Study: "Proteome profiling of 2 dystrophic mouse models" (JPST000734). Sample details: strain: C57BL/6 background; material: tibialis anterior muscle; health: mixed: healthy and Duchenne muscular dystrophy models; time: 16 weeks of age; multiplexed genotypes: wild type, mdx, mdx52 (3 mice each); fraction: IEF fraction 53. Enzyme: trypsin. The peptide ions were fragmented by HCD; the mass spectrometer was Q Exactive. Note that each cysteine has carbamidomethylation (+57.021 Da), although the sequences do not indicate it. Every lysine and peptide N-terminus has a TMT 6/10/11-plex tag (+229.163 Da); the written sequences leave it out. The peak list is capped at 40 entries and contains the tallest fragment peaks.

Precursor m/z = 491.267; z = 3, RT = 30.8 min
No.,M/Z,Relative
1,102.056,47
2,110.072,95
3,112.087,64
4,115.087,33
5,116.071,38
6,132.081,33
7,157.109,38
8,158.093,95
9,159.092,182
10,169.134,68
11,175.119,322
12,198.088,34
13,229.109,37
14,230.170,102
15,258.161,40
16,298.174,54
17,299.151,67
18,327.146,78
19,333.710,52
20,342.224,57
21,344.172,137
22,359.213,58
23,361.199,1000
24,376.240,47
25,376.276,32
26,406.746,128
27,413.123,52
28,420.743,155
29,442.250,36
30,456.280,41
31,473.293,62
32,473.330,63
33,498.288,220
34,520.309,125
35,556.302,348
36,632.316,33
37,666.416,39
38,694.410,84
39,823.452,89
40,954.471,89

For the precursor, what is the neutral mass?
Applying (m/z − 1.00728) × 3 yields 1470.779 Da.

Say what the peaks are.
- imm(E), 102.056
- imm(R-NH3), 112.087
- y1-H2O+, 157.109
- y1-NH3+, 158.093
- imm(W), 159.092
- y1+, 175.119
- tag ion, 230.170
- b2++, 258.161
- b3-NH3++, 298.174
- y2-NH3+, 344.172
- b1+, 359.213
- y2+, 361.199
- b5++, 420.743
- b2-NH3+, 498.288
- b8++, 556.302
- y5+, 632.316
- b4-NH3+, 694.410
- b5-NH3+, 823.452

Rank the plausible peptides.
ERPVEVGDWR, 0.99

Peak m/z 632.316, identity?
m/z 632.316 is identified as y5+, representing the last 5 residues (VGDWR), charge 1+.

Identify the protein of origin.
Troponin I, slow skeletal muscle (Tnni1, Q9WUZ5), residues 153 to 162.

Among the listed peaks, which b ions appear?
b1, b2, b5 and b8.